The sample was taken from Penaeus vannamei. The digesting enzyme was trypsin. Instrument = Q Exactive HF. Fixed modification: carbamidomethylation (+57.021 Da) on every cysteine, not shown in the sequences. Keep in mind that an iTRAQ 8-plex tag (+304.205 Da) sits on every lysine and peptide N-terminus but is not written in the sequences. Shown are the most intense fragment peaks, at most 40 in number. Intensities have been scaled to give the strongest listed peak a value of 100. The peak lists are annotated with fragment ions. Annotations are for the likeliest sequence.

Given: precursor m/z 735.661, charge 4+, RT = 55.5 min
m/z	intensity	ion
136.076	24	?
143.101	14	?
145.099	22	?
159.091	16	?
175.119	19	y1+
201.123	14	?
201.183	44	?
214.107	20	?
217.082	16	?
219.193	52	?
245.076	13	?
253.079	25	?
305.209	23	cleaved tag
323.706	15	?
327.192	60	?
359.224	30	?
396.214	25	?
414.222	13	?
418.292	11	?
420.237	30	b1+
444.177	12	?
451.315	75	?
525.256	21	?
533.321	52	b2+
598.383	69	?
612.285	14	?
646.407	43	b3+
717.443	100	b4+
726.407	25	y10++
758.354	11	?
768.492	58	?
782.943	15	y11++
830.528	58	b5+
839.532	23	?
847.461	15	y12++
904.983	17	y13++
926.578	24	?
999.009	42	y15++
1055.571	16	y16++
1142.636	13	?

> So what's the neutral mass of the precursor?
M = (m/z − 1.00728) × 4 = 2938.615 Da.

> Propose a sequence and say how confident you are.
DIIAILGMDELSEEDKLTVAR, 0.99

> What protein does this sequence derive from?
ATP synthase subunit beta (D2CNK5), residues 433 to 453 (shared; other genes: 2).

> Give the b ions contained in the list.
b1, b2, b3, b4 and b5.

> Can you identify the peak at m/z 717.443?
The peak at m/z 717.443 is the ion b4+, which here means the first 4 residues (DIIA), charge 1+.